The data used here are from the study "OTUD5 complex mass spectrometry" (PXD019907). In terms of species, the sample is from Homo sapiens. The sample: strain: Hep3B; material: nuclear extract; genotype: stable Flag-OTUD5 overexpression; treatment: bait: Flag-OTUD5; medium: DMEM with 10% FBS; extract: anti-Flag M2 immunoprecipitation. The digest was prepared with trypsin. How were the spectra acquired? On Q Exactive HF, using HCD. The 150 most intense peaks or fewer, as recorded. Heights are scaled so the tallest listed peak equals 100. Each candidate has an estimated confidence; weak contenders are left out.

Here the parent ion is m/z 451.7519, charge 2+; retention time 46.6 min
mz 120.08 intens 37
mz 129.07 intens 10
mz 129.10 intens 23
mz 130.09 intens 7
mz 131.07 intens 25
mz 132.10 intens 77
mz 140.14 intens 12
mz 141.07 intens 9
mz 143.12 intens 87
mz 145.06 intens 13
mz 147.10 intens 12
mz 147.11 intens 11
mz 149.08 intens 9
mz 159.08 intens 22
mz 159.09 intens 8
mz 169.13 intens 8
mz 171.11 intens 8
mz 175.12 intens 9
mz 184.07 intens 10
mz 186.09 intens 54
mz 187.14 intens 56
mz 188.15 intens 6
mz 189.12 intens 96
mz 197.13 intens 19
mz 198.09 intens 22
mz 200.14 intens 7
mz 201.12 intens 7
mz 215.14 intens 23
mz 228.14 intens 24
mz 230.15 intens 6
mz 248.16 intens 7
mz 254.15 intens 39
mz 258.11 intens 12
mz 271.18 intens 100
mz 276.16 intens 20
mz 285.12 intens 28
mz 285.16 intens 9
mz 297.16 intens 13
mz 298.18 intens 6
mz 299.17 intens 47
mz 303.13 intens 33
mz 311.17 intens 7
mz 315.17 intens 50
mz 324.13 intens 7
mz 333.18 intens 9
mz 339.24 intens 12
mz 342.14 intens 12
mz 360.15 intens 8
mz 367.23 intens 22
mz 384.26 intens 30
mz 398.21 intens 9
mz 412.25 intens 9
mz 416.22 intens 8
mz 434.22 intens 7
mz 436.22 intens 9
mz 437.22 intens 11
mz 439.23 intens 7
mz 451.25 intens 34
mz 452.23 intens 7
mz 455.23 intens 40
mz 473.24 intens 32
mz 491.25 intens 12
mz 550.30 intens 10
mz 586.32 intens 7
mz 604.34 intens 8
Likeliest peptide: AGGLLGTGSGL
How sure: confident, 99%
Alternatives: none
Mods: none | Formula: C38H67N11O14 | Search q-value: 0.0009 | Protein: Decreased expression in renal and prostate cancer protein (DERPC, P0CG12) | Position in protein: 253-263 | Protein's organism: Homo sapiens
Peak assignments: 129.07 -> b2 | 132.10 -> y1 | 171.11 -> y2-H2O | 186.09 -> b3 | 189.12 -> y2 | 228.14 -> GGL internal | 271.18 -> a4 | 276.16 -> y3 | 299.17 -> b4 | 303.13 -> GTGS internal | 315.17 -> y4-H2O | 333.18 -> y4 | 384.26 -> a5 | 412.25 -> b5 | 416.22 -> y5-H2O | 434.22 -> y5 | 473.24 -> y6-H2O | 491.25 -> y6 | 586.32 -> y7-H2O | 604.34 -> y7